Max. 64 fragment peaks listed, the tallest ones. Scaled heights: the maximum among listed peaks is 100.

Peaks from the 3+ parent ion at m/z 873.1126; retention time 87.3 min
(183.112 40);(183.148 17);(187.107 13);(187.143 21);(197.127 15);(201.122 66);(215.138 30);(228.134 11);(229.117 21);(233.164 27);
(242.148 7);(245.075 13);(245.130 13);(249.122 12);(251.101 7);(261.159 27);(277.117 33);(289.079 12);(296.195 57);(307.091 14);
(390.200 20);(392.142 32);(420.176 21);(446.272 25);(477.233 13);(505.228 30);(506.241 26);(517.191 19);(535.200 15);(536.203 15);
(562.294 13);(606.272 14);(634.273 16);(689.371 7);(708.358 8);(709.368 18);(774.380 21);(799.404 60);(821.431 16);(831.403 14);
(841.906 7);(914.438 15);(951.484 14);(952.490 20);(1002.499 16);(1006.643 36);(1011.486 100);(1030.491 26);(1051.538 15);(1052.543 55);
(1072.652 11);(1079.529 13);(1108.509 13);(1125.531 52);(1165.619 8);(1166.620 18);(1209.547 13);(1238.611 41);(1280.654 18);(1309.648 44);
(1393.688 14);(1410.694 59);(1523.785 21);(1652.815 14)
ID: VTLFEDIFEITALNPDGYKFER
ID confidence: 90%
Theoretical neutral mass: 2616.3112 Da | Mass error: +1.8 ppm | Explained intensity: 62% | Bonds covered: 10 of 21 | Species: Phaeodactylum tricornutum | Measured neutral mass: 2616.316 Da | Order not fixed by the main ion series: V1-T2, L3-F8, G17-R22
Matched peaks:
* 183.112 = b(2)-H2O
* 187.143 = internal TL-CO
* 197.127 = internal TL-H2O
* 201.122 = b(2)
* 215.138 = internal TL
* 228.134 = internal LN
* 229.117 = internal DI
* 233.164 = internal LF-CO
* 245.075 = internal ED
* 249.122 = internal FE-CO
* 261.159 = internal LF
* 277.117 = internal FE
* 296.195 = b(3)-H2O
* 390.200 = internal LFE
* 392.142 = internal FED
* 505.228 = internal LFED
* 506.241 = y(8)++
* 562.294 = y(4)-NH3
* 799.404 = y(6)
* 914.438 = y(7)
* 1011.486 = y(8)
* 1108.509 = y(9)-NH3
* 1125.531 = y(9)
* 1238.611 = y(10)
* 1309.648 = y(11)
* 1393.688 = y(12)-NH3
* 1410.694 = y(12)
* 1523.785 = y(13)
* 1652.815 = y(14)

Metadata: Taxon: Phaeodactylum tricornutum. The sample: material: cells. Proteins were digested with trypsin. Note that the instrument was Q Exactive Plus.